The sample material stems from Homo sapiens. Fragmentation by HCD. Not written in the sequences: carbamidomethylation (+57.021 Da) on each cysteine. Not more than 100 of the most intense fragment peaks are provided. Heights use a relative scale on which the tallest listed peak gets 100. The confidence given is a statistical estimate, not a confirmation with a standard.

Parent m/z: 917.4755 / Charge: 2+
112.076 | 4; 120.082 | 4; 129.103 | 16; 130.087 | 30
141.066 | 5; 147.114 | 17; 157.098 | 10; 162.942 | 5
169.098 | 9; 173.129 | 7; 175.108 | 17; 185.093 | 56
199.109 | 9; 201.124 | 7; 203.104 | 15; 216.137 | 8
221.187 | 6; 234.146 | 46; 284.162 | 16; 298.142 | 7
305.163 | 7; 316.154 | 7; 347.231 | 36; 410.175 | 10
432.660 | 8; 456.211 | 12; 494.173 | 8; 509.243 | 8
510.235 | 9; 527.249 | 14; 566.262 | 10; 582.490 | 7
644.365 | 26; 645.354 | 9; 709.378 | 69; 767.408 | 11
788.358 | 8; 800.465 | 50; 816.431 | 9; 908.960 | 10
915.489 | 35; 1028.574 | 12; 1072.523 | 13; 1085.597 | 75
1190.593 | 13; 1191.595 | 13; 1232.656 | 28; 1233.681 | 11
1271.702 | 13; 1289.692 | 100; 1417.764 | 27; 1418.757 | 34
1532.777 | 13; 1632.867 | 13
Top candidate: TTVDGAGFGIDRPAELSK
Probability: 99%
Other contenders: none
Molecular formula: C79H128N22O28
Calculated monoisotopic mass: 1832.9268 Da
Mass error: +5.2 ppm
Matched intensity: 84%
Backbone bonds with an ion: 13 of 17
Protein: SURP and G-patch domain-containing protein 1 (SUGP1, Q8IWZ8)
Protein positions: 597-614
Observed mass: 1832.936 Da
Order not shown by the fragments: G5-A6, P13-E15
Peaks accounted for:
imm F 120.08
y1-H2O 129.10
y1-NH3 130.09
y1 147.11
int(PA) 169.10
int(TV-CO) 173.13
a2 175.11
b2-H2O 185.09
int(TV) 201.12
b2 203.10
y2-H2O 216.14
y2 234.15
b3-H2O 284.16
int(PAE) 298.14
int(TVD) 316.15
y3 347.23
b5-H2O 456.21
b6-H2O 527.25
y6 644.37
y12++ 645.35
y14++ 709.38
b9-H2O 788.36
y7 800.47
y16++ 816.43
p-NH3++ 908.96
y8 915.49
y9 1028.57
y10 1085.60
b12 1190.59
b12 isotope 1191.60
y11 1232.66
y12 1289.69
y14 1417.76
y14 isotope 1418.76
y15 1532.78